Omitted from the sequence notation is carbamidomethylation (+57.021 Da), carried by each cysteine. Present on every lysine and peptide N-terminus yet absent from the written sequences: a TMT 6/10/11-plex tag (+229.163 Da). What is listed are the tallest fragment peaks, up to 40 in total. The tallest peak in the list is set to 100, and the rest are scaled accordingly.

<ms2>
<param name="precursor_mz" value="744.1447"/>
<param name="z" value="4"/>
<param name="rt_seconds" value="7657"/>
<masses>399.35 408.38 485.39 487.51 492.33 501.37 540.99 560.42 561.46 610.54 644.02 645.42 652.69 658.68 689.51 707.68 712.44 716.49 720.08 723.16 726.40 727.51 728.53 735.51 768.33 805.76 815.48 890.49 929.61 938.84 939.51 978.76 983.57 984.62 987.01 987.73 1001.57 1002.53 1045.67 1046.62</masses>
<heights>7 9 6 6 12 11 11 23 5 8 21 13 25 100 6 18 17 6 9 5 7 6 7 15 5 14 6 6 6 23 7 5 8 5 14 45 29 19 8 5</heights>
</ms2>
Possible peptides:
- EMTHSWPPPLTAIHTPSTAEPSK [90%]
Formula: C128[13C]8H211N31[15N]2O39S
Calculated mass: 2972.5472 Da
Precursor mass error: +0.8 ppm
Matched intensity: 57%
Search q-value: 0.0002
Species: Homo sapiens
Observed mass: 2972.550 Da
Order not shown by the fragments: E1-H4, P8-T15, P16-A19, P21-K23
Fragment assignments: 658.68 y17^3+, 1001.57 b6, 938.84 y16^2+, 560.42 y3, 644.02 b15^3+, 1002.53 b6 isotope, 987.01 y17^2+, 805.76 b20^3+, 501.37 b6^2+, 408.38 b5^2+, 1045.67 y8, 983.57 b6-H2O, 728.53 b4, 689.51 y4, 929.61 y16-H2O^2+, 815.48 b5, 561.46 y3 isotope, 984.62 b6-H2O isotope, 1046.62 y8 isotope

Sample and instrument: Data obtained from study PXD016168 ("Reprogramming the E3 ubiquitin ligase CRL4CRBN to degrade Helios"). The sample under study is from Homo sapiens. enzyme=trypsin. Data were collected with CID fragmentation on Orbitrap Fusion Lumos. The fragment scans are low resolution (about ±0.5 m/z).